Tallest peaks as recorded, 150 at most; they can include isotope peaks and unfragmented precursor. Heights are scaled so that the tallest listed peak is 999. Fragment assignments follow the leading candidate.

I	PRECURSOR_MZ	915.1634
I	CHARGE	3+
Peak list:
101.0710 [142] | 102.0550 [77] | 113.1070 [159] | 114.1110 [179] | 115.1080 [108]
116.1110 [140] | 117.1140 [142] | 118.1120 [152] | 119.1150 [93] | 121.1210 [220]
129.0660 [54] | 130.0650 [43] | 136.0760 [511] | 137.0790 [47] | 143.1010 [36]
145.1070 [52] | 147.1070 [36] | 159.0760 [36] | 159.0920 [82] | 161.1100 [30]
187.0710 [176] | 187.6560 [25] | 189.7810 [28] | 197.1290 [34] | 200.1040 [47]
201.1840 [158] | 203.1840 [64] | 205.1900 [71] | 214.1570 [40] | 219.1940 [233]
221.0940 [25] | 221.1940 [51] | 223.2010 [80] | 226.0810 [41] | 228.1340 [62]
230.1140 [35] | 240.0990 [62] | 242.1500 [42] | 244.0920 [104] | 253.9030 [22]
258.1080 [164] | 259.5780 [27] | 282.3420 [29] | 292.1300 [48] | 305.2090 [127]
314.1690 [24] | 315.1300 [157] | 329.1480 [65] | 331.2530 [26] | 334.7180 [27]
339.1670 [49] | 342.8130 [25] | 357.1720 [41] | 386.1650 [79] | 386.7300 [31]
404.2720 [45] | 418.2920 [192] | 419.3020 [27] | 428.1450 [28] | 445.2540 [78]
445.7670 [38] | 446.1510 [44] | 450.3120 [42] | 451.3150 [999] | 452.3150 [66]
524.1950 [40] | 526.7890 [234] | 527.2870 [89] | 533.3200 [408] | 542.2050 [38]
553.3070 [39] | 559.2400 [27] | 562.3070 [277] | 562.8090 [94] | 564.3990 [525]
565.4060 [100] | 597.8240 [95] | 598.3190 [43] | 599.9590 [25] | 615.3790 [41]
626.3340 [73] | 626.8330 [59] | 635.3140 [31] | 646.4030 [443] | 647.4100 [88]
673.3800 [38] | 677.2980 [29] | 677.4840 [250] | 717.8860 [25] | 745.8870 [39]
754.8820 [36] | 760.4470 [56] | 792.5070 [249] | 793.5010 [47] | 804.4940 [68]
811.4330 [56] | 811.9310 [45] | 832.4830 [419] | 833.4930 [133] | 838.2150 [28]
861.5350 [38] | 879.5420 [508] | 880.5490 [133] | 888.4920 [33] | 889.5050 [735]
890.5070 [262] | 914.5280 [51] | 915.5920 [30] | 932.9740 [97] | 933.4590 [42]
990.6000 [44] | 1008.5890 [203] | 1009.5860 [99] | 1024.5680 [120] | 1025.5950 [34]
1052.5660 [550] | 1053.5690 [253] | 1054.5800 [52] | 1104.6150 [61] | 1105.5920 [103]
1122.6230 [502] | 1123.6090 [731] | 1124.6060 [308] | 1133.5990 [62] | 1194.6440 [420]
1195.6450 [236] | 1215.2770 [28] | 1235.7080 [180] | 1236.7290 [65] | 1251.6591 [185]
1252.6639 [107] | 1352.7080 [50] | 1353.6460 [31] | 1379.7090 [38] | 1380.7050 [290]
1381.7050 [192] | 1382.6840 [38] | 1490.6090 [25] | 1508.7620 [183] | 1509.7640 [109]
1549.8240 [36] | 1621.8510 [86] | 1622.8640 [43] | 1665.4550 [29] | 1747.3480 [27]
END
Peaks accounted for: y1 +K(+304.21) at 451.3150 | y2 +L at 564.3990 | y3 +L at 677.4840 | y4 +D at 792.5070 | y5 +S at 879.5420 | y6 +E at 1008.5890 | y7 +N at 1122.6230 | y8 +L at 1235.7080 | y11 +GEQ at 1549.8240 | b1 +(+304.21)-L at 418.2920 | b2 +D at 533.3200 | b3 +L at 646.4030 | b4 +W at 832.4830 | b5 +G at 889.5050 | b6 +Y at 1052.5660 | b7 +A at 1123.6090 | b8 +A at 1194.6440 | b9 +G at 1251.6591 | b10 +E at 1380.7050 | b11 +Q at 1508.7620 | b12 +L at 1621.8510 | y5-H2O at 861.5350 | y7-H2O at 1104.6150 | y7-NH3 2+ at 553.3070 | y9-H2O 2+ at 673.3800 | b7-H2O at 1105.5920 | a6 at 1024.5680 | a10 at 1352.7080 | int. AG at 129.0660 | int. GE-CO at 159.0760 | int. GE at 187.0710 | int. AAG at 200.1040 | int. NE-H2O at 226.0810 | int. LN at 228.1340 | int. EQ-CO at 230.1140 | int. EQ-H2O at 240.0990 | int. QL at 242.1500 | int. NE at 244.0920 | int. EQ at 258.1080 | int. GYA at 292.1300 | int. GEQ at 315.1300 | int. LNE-H2O at 339.1670 | int. LNE at 357.1720 | int. AGEQ at 386.1650 | int. NESD at 446.1510 | immonium Q at 101.0710 | immonium E at 102.0550 | immonium Y at 136.0760 | immonium W at 159.0920 | whole tag at 305.2090 | reporter at 113.1070 | reporter at 114.1110 | reporter at 115.1080 | reporter at 116.1110 | reporter at 117.1140 | reporter at 118.1120 | reporter at 119.1150 | reporter at 121.1210 | immonium Y iso1 at 137.0790 | y1 iso1 at 452.3150 | y2 iso1 at 565.4060 | b3 iso1 at 647.4100 | b4 iso1 at 833.4930 | y5 iso1 at 880.5490 | b5 iso1 at 890.5070 | y6 iso1 at 1009.5860 | b6 iso1 at 1053.5690 | b6 iso2 at 1054.5800 | b7 iso1 at 1124.6060 | b8 iso1 at 1195.6450 | b9 iso1 at 1252.6639 | b10 iso1 at 1381.7050 | b11 iso1 at 1509.7640 | b12 iso1 at 1622.8640
ID: (+304.21)-LDLWGYAAGEQLNESDLLK(+304.21)
Estimated confidence: secure, 99%
Formula: C110[13C]14H195N29[15N]2O38
Monoisotopic mass: 2742.4690 Da
Share of listed intensity explained: 79%
Bond coverage: 18 of 18
Observed mass: 2742.468 Da

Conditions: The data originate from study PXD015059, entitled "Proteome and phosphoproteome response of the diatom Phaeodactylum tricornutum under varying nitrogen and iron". Sample origin: Phaeodactylum tricornutum. Trypsin digestion, iTRAQ 8-plex labelling, fractionation, IMAC phosphopeptide enrichment for phospho runs, LC-MS/MS on LTQ Orbitrap Velos or Velos Pro. Sample conditions: material: cells. The protease here was trypsin. Note that the instrument was LTQ Orbitrap Velos.